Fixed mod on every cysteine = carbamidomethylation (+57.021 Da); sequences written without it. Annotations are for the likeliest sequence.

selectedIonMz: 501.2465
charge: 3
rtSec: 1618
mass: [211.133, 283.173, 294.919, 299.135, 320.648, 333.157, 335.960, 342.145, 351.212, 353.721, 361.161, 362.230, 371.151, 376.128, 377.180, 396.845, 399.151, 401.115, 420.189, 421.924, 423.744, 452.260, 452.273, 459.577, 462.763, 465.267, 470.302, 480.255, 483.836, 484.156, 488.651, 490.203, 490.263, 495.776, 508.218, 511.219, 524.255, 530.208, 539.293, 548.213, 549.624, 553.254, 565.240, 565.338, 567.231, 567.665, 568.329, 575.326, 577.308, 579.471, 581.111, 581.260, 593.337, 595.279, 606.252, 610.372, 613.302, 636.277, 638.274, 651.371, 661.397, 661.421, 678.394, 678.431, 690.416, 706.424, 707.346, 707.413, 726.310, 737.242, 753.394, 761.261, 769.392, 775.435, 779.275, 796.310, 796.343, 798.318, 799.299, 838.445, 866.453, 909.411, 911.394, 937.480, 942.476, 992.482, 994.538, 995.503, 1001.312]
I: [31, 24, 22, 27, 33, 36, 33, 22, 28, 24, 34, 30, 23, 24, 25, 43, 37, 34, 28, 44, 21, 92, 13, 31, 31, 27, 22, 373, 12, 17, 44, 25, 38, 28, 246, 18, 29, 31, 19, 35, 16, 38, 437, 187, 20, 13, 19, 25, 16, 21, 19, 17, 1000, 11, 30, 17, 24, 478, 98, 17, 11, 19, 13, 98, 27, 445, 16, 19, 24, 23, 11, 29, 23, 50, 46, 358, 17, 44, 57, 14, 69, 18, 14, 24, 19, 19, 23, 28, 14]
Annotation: 377.180 y3 +SDR, 508.218 y4 +M, 565.240 y5 +G, 636.277 y6 +A, 796.310 y7 +C, 351.212 b3 +PRP, 480.255 b4 +E, 593.337 b5 +L, 706.424 b6 +I, 353.721 b6(2+), 866.453 b7 +C, 937.480 b8 +A, 490.203 y4-H2O, 548.213 y5-NH3, 779.275 y7-NH3, 575.326 b5-H2O, 452.260 a4, 678.431 a6, 613.302 int PELIC
Call: PRPELICAGMSDR, confident
Mods: only the fixed ones | Molecular formula: C61H104N20O20S2 | Calculated monoisotopic mass: 1500.7177 Da | Error: -0.0 ppm | Explained intensity: 66% | Backbone bonds with an ion: 8 of 12 | Protein match: Alkanesulfonate monooxygenase (CCNA_01227, A0A0H3C8Y1) | Residues: 191-203 | Precursor neutral mass: 1500.718 Da | Residues the ladder does not order: P1-P3, S11-R13

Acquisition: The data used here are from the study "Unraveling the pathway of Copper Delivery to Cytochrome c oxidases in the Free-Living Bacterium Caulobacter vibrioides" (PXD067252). The sample under study is from Caulobacter vibrioides NA1000. Conditions of this sample: strain: NA1000; material: whole cells. Enzymatic digestion was performed using trypsin. The instrument in this experiment was timsTOF Pro.